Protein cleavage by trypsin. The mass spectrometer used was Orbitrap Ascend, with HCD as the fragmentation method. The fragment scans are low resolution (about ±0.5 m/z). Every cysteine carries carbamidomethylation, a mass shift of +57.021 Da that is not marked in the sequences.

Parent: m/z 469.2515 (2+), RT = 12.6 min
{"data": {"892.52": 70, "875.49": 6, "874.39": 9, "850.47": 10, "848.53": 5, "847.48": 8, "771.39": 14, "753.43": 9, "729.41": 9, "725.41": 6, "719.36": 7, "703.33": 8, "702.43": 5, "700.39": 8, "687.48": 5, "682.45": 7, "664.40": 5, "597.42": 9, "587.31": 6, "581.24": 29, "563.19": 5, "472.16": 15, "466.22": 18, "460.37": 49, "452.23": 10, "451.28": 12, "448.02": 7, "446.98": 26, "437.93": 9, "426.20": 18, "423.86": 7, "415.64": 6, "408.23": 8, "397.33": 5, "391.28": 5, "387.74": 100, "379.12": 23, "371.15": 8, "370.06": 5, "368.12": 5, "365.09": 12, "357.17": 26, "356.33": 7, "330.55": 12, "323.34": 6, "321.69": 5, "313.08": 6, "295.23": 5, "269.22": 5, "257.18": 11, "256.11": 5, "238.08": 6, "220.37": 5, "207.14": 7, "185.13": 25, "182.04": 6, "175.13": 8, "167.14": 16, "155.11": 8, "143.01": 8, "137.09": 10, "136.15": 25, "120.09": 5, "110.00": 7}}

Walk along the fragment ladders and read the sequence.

At charge 2+, a precursor m/z of 469.2515 gives a neutral mass of 936.488 Da.

From the C-terminus, the y series, with water plus one proton (19.018) as its origin:
y ion 185.13: +166.11 = a gap (residues unknown)
y ion 256.11: +70.98 = A
y ion 357.17: +101.06 = T
y ion 472.16: +114.99 = D
y ion 587.31: +115.15 = D
y ion 700.39: +113.08 = L/I
y ion 771.39: +71.00 = A
Subtract the last y ion from the whole peptide (MH+): 166.11 = a gap (residues unknown)

Reading from the N-terminal end, the b series starts at a proton (1.007):
b ion 466.22: +465.21 = a gap (residues unknown)
b ion 581.24: +115.02 = D
b ion 753.43: +172.19 = tentatively A + T, or D + G, order unknown
End of the b ladder to MH+ - H2O: 166.06 = a gap (residues unknown)

From these steps alone: (166.11 Da)ALDDTA(166.11 Da). Mass does not tell L from I, so L stands for either.

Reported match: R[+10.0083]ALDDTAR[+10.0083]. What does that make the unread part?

166.11: R[+10.0083], 166.109 by calculation
166.11: R[+10.0083], 166.109 by calculation
Total: 936.489 Da calculated, 936.488 Da from the precursor.

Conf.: 99%
Fragment ions: 185.13 = y1; 256.11 = y2; 357.17 = y3; 472.16 = y4; 587.31 = y5; 700.39 = y6; 771.39 = y7; 466.22 = b4; 581.24 = b5; 753.43 = b7; 167.14 = y1-H2O; 563.19 = b5-H2O; 664.40 = b6-H2O; 323.34 = a3; 460.37 = precursor-H2O^2